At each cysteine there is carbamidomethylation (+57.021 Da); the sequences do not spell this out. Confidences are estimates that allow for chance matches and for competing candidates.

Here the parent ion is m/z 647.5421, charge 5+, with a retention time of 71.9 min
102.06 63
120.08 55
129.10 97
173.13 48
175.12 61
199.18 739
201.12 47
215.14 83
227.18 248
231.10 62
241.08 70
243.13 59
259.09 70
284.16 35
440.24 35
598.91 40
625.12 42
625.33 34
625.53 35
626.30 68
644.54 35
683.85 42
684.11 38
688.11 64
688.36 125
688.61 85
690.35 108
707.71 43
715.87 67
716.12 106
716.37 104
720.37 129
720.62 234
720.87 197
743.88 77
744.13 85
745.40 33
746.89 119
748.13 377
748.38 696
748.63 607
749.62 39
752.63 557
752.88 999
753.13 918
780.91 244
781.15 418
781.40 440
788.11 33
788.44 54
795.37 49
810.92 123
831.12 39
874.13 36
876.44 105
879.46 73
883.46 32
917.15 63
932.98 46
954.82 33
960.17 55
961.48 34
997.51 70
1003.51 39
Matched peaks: y1 (175.12), y9(2+) (626.30), y10(2+) (690.35), y11(2+) (746.89), y12(2+) (810.92), y13(2+) (876.44), y14(2+) (932.98), y16(3+) (707.71), y17(3+) (745.40), y18(3+) (788.11), y19(3+) (831.12), y20(3+) (874.13), y21(3+) (917.15), b2 (227.18), a2 (199.18), immonium E (102.06), y18(3+) isotope (788.44)
Peptide call: LLEEEEEKLKQLMQLKEEQERYIER, 0.99
Modifications: none; Formula: C140H233N37O48S; Error: +2.8 ppm; Share of listed intensity explained: 20%; Bond coverage: 14 of 24; Source protein: Differentially expressed in FDCP 6 homolog (DEF6, Q9H4E7); Position in protein: 462-486; Measured neutral mass: 3232.674 Da

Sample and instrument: Sampled organism(s): Homo sapiens. The study asks which proteins lenalidomide targets for ubiquitination and degradation in myeloid cells relevant to del(5q) myelodysplastic syndrome. Triplex SILAC-labelled cells treated with DMSO or lenalidomide at several doses were mixed and analysed both after diGly (K-ε-GG) ubiquitin remnant enrichment and at the whole proteome level, each with two label-swapped replicates and basic reversed-phase fractionation. Conditions of this sample: extract: whole proteome; method: triplex SILAC (light/medium/heavy), basic reversed-phase fractionation, Q Exactive; silac mix: light DMSO, medium lenalidomide 1 uM, heavy lenalidomide 10 uM; fraction: 06. Proteolysis was carried out with trypsin. Tandem mass spectra were obtained by HCD.